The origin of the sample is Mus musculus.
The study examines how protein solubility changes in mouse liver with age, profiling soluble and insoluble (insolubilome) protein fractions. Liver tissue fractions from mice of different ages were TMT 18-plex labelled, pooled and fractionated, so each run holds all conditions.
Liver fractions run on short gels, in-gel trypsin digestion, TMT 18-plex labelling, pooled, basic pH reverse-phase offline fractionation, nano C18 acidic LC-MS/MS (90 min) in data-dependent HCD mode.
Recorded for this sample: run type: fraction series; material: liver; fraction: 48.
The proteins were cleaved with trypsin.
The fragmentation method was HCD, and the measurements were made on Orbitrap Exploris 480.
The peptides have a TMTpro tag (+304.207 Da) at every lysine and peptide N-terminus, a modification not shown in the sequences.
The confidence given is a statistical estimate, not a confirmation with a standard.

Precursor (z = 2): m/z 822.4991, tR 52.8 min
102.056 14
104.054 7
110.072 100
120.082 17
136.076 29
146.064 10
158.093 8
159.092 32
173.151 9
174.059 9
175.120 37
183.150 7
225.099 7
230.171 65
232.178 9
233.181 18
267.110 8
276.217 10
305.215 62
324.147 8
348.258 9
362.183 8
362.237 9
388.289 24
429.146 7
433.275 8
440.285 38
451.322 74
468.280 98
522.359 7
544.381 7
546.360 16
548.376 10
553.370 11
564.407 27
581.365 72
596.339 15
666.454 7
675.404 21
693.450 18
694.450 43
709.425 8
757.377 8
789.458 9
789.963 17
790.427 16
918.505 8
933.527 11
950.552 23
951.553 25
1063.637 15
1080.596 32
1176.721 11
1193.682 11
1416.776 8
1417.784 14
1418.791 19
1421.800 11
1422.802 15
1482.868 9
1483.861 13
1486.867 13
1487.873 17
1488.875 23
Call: YLLEQLEK
Confidence in the match: likely, 65%
Other candidates: YLLEQELK - unlikely, 30%
The order of two neighbouring residues is in doubt.
Neutral mass: 1642.984 Da
Annotated peaks (top candidate): 102.056 imm(E); 136.076 imm(Y); 305.215 intact tag; 440.285 a1; 451.322 y1; 468.280 b1; 553.370 a2; 581.365 b2; 666.454 a3; 693.450 y3; 694.450 b3; 950.552 y5; 951.553 b5; 1063.637 y6; 1176.721 y7; 1193.682 b7